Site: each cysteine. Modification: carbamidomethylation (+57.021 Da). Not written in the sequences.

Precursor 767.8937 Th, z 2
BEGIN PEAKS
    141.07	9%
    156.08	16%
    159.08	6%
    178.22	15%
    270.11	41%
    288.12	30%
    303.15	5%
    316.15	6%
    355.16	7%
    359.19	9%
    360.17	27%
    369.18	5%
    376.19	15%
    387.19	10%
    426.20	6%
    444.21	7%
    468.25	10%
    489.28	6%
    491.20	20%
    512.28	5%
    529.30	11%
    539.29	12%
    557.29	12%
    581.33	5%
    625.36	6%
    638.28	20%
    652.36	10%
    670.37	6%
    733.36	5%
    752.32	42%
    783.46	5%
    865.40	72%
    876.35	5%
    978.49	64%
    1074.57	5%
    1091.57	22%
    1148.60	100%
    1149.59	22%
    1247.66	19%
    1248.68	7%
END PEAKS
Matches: {"ASEVGLLLNFMGFH": 0.99}
Chemical formula: C71H107N17O19S | Calculated mass: 1533.7650 Da | Mass error: +5.1 ppm | Intensity explained: 84% | Cleavages seen: 12 of 13 | Observed mass: 1533.773 Da | Residues the ladder does not order: A1-S2
Annotation: 141.07 b2-H2O; 156.08 y1; 159.08 b2; 270.11 b3-H2O; 288.12 b3; 303.15 y2; 316.15 int SEV; 359.19 a4; 360.17 y3; 369.18 b4-H2O; 387.19 b4; 426.20 b5-H2O; 444.21 b5; 491.20 y4; 529.30 a6; 539.29 b6-H2O; 557.29 b6; 638.28 y5; 652.36 b7-H2O; 670.37 b7; 752.32 y6; 783.46 b8; 865.40 y7; 978.49 y8; 1091.57 y9; 1148.60 y10; 1247.66 y11

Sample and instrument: Peptides were generated by digestion with trypsin. The mass spectrometer used was Orbitrap Fusion Lumos, with HCD as the fragmentation method.